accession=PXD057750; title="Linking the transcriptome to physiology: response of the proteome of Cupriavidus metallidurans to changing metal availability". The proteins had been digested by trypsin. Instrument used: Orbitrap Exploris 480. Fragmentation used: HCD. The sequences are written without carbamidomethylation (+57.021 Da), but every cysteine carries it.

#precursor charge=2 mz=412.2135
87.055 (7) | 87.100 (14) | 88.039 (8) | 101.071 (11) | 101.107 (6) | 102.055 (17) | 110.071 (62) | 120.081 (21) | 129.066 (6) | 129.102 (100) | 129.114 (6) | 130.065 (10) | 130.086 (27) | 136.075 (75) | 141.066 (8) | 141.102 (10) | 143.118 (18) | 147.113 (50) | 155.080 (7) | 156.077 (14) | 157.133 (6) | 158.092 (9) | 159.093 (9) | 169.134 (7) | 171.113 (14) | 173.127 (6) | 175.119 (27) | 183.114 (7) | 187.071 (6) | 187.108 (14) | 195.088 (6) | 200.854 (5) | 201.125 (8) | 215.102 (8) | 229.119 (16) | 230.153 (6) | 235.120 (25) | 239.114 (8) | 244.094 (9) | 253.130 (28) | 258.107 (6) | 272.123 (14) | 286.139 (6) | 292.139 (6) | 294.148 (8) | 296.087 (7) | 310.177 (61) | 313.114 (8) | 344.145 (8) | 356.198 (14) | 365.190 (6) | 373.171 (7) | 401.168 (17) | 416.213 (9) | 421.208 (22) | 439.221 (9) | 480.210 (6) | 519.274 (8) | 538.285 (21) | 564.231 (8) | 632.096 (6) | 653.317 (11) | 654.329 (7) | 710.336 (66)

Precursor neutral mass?
The neutral mass is 822.412 Da, from (m/z − 1.00728) × 2.

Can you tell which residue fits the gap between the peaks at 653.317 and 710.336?
Peak-to-peak difference 57.019; matches glycine (G), residue mass 57.021.

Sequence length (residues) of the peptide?
Peptide length = 7 residues.

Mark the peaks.
m/z 88.04: Imm-D
m/z 101.11: Imm-K
m/z 102.06: Imm-E
m/z 129.10: y1-H2O
m/z 130.09: y1-NH3
m/z 136.08: Imm-Y
m/z 143.12: a2
m/z 147.11: y1
m/z 171.11: b2
m/z 272.12: int GDV
m/z 286.14: b3
m/z 310.18: y2
m/z 344.15: int DVE
m/z 401.17: int GDVE
m/z 421.21: y3-H2O
m/z 439.22: y3
m/z 538.29: y4
m/z 653.32: y5
m/z 710.34: y6

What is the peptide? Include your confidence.
LGDVEYK
Assignment confidence: very high

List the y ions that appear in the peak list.
y1, y2, y3, y4, y5 and y6.

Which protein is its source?
Bacterioferritin (bfr, Q1LRU2), residues 40 to 46.

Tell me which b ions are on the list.
b2 and b3.